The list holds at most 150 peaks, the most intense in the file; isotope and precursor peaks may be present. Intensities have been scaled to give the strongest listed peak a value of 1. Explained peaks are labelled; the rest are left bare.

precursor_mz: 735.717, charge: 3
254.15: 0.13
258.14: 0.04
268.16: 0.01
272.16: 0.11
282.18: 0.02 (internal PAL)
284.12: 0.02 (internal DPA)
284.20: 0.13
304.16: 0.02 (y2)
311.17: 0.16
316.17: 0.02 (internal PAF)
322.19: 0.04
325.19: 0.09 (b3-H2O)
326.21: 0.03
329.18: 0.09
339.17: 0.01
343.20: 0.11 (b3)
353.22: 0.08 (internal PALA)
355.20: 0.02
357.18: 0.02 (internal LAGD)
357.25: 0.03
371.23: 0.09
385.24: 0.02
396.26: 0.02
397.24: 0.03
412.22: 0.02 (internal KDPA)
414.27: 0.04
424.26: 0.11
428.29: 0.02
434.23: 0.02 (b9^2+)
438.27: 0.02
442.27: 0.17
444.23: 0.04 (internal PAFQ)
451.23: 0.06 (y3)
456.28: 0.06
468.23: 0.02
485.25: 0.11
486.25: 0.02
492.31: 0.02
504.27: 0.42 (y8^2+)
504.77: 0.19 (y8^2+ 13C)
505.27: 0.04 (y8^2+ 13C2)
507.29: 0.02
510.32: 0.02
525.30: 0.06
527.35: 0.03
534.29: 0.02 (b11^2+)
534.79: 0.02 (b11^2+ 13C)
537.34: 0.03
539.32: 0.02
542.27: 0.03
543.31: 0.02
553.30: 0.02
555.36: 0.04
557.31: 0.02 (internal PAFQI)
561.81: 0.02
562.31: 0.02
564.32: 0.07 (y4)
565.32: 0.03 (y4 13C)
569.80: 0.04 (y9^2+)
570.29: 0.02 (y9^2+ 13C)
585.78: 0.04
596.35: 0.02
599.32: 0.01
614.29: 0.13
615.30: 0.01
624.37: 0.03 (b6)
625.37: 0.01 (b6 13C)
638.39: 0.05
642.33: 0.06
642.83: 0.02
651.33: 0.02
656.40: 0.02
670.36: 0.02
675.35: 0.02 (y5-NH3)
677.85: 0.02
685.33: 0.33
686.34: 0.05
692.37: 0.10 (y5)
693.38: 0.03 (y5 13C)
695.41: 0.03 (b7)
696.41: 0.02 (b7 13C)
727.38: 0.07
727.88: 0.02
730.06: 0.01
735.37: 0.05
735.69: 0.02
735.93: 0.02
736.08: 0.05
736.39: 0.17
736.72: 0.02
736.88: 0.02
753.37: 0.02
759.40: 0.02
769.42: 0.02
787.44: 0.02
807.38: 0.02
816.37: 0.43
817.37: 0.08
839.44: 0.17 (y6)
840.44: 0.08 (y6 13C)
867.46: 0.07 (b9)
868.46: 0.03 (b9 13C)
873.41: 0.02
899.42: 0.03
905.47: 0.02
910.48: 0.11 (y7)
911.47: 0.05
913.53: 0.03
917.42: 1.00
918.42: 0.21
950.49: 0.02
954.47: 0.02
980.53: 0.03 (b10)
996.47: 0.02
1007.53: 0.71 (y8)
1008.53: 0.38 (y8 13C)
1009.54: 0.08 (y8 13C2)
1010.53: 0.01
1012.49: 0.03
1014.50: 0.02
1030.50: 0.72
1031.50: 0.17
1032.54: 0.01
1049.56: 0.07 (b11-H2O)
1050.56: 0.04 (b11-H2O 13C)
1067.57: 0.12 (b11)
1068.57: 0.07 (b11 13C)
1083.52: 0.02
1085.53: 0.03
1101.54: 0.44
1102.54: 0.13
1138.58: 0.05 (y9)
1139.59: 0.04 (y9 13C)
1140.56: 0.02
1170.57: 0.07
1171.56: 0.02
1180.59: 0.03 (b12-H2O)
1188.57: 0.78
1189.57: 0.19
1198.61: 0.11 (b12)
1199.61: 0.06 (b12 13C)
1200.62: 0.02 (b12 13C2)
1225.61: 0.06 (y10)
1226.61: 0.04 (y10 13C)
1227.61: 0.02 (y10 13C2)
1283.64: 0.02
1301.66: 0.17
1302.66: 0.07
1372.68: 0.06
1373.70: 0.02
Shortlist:
#1 VKDPALAGDLSMPAFQIFER - 99%
PTMs: none | Molecular formula: C100H157N25O29S | Calculated mass: 2204.1300 Da | Matched intensity: 33% | Bonds covered: 13 of 19 | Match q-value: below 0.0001 | Taxon: Myxococcus xanthus | Observed mass: 2204.129 Da

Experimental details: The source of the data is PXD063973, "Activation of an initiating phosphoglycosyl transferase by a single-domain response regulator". The material is from Myxococcus xanthus DK 1622. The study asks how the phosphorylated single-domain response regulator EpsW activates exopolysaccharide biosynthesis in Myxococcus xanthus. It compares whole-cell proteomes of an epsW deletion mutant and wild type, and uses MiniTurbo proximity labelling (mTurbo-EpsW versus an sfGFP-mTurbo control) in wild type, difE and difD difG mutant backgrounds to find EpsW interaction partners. Sample details: strain: DK1622 background; material: cells. The proteins had been digested by trypsin. The measurements used Orbitrap Exploris 480 as the mass spectrometer and HCD for fragmentation.